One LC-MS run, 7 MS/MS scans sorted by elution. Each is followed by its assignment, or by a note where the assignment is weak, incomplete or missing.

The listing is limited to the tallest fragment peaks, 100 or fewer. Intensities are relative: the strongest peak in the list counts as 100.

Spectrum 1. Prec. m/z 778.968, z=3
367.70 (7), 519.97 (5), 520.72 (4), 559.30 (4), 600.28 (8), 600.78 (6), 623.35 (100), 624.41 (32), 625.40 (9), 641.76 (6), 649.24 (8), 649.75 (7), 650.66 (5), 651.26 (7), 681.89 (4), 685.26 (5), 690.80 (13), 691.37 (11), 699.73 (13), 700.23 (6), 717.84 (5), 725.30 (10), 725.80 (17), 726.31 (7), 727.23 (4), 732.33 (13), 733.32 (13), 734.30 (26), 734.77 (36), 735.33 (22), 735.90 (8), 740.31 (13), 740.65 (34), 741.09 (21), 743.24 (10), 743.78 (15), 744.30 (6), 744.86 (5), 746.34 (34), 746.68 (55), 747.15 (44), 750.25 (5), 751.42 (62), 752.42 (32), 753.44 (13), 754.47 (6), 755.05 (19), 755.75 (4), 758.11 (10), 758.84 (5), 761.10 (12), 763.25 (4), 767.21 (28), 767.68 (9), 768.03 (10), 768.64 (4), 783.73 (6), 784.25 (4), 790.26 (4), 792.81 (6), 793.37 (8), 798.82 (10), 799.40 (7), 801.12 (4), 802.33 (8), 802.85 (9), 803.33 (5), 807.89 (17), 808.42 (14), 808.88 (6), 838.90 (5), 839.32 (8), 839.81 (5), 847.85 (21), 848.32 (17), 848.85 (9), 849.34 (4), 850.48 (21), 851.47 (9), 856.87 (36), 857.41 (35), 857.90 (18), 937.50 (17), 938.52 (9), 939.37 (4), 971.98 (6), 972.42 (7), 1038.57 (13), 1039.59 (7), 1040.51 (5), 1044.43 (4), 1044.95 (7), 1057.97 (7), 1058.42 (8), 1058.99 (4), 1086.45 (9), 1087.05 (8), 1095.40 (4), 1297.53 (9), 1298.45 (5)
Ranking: unknown

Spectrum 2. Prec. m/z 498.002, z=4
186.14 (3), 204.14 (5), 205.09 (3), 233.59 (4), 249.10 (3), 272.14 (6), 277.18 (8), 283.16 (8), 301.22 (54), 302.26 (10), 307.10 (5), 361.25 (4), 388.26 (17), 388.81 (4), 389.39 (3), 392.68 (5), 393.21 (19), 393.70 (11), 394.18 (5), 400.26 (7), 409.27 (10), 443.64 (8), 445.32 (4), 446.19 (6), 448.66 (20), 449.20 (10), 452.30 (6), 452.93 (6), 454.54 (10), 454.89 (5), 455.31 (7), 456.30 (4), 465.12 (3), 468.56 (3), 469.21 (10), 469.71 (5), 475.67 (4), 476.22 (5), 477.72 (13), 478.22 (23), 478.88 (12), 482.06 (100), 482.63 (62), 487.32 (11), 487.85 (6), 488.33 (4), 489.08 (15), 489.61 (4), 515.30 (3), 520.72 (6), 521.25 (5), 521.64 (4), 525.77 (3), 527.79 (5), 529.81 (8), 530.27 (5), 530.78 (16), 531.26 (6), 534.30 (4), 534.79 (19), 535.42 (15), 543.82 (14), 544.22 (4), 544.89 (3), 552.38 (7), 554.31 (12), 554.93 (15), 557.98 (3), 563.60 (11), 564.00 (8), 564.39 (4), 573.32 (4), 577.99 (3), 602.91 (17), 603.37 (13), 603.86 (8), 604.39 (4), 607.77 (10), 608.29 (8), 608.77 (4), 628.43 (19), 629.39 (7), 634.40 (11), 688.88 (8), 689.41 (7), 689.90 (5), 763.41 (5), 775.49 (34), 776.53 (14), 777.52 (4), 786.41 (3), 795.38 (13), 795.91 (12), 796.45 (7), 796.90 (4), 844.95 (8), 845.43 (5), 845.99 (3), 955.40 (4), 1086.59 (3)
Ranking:
1) RN(deam)HGM(ox)GDTSIKFEVVPGK | good
Elemental formula: C85H137N25O28S
Peak annotations: 204.14 -> y2, 301.22 -> y3, 400.26 -> y4, 628.43 -> y6, 775.49 -> y7, 388.26 -> y7(2+), 552.38 -> y10(2+), 602.91 -> y11(2+), 272.14 -> b2, 409.27 -> b3, 393.21 -> b7(2+), 487.32 -> b9(2+), 1086.59 -> b10, 607.77 -> b11(2+), 795.38 -> b14(2+), 530.78 -> b14(3+), 564.00 -> b15(3+), 449.20 -> b4-NH3, 478.22 -> b9-H2O(2+), 534.79 -> b10-H2O(2+), 629.39 -> y6 M+1, 776.53 -> y7 M+1

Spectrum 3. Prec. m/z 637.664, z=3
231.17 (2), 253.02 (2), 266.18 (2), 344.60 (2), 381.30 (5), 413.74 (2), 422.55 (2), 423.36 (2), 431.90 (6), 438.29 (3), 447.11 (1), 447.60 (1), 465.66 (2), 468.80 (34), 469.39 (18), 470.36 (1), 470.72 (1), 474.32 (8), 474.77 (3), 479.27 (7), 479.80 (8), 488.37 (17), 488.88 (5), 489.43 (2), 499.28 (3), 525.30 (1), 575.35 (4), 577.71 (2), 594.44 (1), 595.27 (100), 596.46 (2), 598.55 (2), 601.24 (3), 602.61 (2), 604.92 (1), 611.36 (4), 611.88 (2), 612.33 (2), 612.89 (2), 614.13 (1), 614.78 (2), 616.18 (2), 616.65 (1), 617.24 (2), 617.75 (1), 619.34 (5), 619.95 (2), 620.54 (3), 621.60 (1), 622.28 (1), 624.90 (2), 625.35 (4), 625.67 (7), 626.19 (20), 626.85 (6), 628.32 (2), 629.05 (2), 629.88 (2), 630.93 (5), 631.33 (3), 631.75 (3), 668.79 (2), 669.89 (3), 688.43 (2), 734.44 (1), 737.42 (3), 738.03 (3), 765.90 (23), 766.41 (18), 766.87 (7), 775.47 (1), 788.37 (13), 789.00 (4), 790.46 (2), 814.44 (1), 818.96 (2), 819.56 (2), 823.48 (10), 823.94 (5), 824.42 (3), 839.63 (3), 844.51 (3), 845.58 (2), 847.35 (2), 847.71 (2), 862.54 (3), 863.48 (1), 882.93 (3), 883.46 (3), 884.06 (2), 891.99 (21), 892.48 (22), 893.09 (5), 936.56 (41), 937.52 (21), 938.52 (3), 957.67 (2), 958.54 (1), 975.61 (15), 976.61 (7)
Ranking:
1) KHDPPLSSIPC(triox)LHYKK | good
Elemental formula: C85H135N23O25S
Peak annotations: 438.29 -> y3, 839.63 -> y6, 936.56 -> y7, 468.80 -> y7(2+), 765.90 -> y13(2+), 823.48 -> y14(2+), 891.99 -> y15(2+), 595.27 -> y15(3+), 266.18 -> b2, 381.30 -> b3, 862.54 -> b8, 431.90 -> b8(2+), 975.61 -> b9, 488.37 -> b9(2+), 863.48 -> b8 M+1, 937.52 -> y7 M+1, 976.61 -> b9 M+1

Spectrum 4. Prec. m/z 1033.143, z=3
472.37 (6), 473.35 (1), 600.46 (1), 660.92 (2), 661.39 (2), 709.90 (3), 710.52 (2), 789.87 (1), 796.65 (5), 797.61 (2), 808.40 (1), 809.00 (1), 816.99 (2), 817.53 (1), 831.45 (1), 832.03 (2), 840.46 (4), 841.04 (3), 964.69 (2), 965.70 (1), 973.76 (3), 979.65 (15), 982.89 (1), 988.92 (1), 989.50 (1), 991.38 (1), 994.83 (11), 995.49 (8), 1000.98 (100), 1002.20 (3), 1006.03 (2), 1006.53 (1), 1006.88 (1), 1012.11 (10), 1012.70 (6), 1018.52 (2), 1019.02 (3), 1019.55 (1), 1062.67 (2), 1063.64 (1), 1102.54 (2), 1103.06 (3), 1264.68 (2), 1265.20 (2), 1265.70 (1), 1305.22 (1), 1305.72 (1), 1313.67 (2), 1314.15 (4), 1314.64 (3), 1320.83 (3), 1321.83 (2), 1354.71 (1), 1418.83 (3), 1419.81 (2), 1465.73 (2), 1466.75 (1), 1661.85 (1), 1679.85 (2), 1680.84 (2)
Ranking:
1) M(ox)KDNEEREQSSDLTPSGDVS(ph)PVKPLSR | good
Elemental formula: C123H206N37O52PS
Peak annotations: 472.37 -> y4, 796.65 -> y7, 1062.67 -> y9, 709.90 -> y13(2+), 1465.73 -> b12, 840.46 -> b14(2+), 1018.52 -> b18(2+), 964.69 -> y9-H3PO4, 1320.83 -> y13-H3PO4, 1102.54 -> b20-H3PO4(2+), 1000.98 -> p-H3PO4(3+), 473.35 -> y4 M+1, 797.61 -> y7 M+1, 965.70 -> y9-H3PO4 M+1, 1063.64 -> y9 M+1, 1466.75 -> b12 M+1

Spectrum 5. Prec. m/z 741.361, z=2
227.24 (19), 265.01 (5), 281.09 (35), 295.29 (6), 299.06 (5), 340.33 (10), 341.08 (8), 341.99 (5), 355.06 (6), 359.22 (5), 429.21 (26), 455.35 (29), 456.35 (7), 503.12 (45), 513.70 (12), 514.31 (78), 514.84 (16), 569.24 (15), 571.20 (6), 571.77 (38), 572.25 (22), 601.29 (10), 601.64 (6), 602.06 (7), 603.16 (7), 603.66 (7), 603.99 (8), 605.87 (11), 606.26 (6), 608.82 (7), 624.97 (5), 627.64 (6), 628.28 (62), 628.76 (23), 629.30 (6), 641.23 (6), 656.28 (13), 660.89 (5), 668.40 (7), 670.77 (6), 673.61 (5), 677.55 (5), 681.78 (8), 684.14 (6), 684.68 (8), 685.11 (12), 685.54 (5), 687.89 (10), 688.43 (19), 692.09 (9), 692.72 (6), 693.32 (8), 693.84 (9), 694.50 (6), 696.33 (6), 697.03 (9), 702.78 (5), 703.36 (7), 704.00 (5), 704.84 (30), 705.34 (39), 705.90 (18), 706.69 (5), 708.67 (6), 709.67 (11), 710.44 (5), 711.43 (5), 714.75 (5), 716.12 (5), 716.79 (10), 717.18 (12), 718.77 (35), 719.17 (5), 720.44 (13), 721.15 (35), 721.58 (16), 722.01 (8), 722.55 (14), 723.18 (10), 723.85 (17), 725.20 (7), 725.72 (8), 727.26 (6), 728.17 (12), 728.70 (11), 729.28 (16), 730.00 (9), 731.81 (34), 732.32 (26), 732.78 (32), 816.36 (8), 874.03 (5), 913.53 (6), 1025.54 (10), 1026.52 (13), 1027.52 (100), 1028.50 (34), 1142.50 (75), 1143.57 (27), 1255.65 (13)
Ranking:
1) LLIDPNC(cam)SGH(ox)SPR | fair
Peak annotations: 359.22 -> y3, 569.24 -> y5, 656.28 -> y6, 816.36 -> y7, 1027.52 -> y9, 514.31 -> y9(2+), 1142.50 -> y10, 571.77 -> y10(2+), 1255.65 -> y11, 628.28 -> y11(2+), 685.11 -> y12(2+), 227.24 -> b2, 340.33 -> b3, 455.35 -> b4, 913.53 -> b8, 605.87 -> b11(2+), 732.32 -> p-H2O(2+), 456.35 -> b4 M+1, 1028.50 -> y9 M+1, 1143.57 -> y10 M+1

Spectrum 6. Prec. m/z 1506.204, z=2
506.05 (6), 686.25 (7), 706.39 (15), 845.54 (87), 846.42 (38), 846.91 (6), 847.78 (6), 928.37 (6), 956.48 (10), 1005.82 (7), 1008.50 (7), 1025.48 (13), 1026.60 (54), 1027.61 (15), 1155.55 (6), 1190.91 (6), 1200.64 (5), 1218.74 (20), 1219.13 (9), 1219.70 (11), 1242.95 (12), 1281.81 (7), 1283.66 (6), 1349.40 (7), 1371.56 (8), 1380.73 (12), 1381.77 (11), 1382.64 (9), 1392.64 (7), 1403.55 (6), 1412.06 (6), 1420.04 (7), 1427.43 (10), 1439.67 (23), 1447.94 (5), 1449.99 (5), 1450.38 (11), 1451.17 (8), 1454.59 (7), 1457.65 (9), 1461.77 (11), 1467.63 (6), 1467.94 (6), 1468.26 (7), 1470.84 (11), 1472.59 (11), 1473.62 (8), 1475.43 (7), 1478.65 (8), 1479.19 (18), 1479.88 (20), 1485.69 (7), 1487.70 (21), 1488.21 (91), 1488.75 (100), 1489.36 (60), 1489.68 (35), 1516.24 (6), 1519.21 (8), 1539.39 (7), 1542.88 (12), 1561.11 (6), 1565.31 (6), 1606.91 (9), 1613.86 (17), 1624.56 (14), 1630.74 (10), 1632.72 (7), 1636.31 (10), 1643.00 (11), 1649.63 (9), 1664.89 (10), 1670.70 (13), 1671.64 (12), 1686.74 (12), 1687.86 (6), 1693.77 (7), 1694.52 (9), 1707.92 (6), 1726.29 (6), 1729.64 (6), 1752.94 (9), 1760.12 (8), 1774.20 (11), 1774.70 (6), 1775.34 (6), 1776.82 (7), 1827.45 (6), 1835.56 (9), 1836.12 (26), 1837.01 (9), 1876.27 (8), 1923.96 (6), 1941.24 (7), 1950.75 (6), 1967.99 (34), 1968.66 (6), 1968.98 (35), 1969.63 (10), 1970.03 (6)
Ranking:
1) QTSEEKPKDSEELEYFNHISIEDSR picked at isotope +1 | good
Elemental formula: C128H196N34O50
Peak annotations: 706.39 -> y6, 956.48 -> y8, 1380.73 -> y11, 1967.99 -> y16, 1218.74 -> y20(2+), 928.37 -> b8, 1630.74 -> b14, 1200.64 -> y10-NH3, 686.25 -> b6-NH3, 1025.48 -> b9-H2O, 1026.60 -> b9-NH3, 1371.56 -> b12-NH3, 1613.86 -> b14-NH3, 1776.82 -> b15-NH3, 1923.96 -> b16-NH3, 1027.61 -> b9-NH3 M+1, 1381.77 -> y11 M+1

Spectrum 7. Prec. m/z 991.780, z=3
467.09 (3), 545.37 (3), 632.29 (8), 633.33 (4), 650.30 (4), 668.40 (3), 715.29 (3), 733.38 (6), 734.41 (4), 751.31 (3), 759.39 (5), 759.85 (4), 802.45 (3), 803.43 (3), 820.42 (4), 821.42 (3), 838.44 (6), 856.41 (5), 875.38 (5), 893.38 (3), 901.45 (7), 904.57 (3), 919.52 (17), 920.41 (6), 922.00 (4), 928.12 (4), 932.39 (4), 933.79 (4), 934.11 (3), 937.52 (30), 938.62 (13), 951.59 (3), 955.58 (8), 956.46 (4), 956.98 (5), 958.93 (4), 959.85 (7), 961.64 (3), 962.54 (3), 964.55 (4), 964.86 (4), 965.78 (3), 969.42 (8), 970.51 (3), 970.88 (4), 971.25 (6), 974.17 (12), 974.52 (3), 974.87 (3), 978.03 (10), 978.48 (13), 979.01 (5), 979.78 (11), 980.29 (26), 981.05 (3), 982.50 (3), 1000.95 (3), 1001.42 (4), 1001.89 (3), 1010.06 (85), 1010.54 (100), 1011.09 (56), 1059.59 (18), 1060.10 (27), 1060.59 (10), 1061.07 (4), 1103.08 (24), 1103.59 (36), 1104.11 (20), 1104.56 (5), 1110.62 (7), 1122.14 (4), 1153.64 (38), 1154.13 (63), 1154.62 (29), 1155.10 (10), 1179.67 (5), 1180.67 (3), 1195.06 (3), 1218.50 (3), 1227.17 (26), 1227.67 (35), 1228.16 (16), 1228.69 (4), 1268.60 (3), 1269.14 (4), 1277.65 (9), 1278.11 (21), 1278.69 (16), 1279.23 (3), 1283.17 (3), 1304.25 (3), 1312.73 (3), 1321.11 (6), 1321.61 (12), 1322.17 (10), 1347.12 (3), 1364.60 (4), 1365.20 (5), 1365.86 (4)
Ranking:
1) SSASSTFTSVPSM(diox)GIGMM(ox)FSTPTDNTKR | speculative
2) SSASSTFTSVPSMGIGM(ox)M(diox)FSTPTDNTKR | speculative
3) SSASSTFTSVPSM(diox)GIGM(ox)MFSTPTDNTKR | speculative
Localization is not certain.
Peak annotations for the first candidate: 932.39 -> y8, 1010.06 -> y18(2+), 1059.59 -> y19(2+), 1103.08 -> y20(2+), 1153.64 -> y21(2+), 1227.17 -> y22(2+), 1277.65 -> y23(2+), 668.40 -> b7, 856.41 -> b9, 955.58 -> b10, 978.03 -> b19(2+), 937.52 -> b10-H2O, 938.62 -> b10-H2O M+1, 956.46 -> b10 M+1

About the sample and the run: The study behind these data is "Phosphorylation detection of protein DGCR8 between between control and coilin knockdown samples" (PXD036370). Sample from Homo sapiens. The proteins were cleaved with trypsin. Instrument used: Orbitrap Fusion. Fragmentation used: CID. Fragment masses are of low resolution, good to about 0.5 m/z.